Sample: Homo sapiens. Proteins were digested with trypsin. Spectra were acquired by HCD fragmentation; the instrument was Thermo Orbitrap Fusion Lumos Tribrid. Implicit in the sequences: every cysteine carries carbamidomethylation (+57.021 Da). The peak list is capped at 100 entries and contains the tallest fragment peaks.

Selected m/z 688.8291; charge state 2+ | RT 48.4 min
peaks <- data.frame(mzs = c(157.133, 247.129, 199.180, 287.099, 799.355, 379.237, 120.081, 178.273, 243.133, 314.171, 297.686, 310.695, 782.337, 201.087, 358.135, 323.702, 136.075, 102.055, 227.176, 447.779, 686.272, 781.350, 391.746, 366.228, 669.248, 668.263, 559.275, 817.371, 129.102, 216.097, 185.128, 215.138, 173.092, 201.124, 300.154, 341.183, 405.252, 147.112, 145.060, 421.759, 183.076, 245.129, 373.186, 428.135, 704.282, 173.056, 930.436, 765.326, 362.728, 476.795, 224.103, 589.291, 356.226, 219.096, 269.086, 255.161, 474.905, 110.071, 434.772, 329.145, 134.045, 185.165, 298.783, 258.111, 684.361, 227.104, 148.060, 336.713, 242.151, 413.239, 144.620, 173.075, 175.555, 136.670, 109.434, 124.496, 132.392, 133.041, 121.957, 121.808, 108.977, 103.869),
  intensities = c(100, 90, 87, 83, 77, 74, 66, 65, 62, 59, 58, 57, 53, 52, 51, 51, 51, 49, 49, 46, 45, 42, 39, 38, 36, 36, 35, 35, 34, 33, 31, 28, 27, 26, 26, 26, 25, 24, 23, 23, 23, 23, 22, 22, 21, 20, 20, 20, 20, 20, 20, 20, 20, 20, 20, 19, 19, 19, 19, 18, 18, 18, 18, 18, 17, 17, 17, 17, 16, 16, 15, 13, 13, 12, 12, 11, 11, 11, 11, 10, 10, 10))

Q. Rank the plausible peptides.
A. DGNASGTTLLEALD [high, 99%]

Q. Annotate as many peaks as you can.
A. 247.129 -> y2, 287.099 -> b3, 799.355 -> b9-H2O, 314.171 -> internal LEA, 358.135 -> b4, 102.055 -> immonium E, 686.272 -> b8-H2O, 817.371 -> b9, 216.097 -> internal ASG, 300.154 -> y3-H2O, 145.060 -> a2, 428.135 -> b5-NH3, 704.282 -> b8, 173.056 -> b2, 269.086 -> b3-H2O, 134.045 -> y1

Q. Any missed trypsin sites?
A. Missed cleavages: none.

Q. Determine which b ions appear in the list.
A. b2, b3, b4, b8 and b9.

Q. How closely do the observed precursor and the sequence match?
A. Referenced to the computed m/z of 688.8306, the error is -2.2 ppm.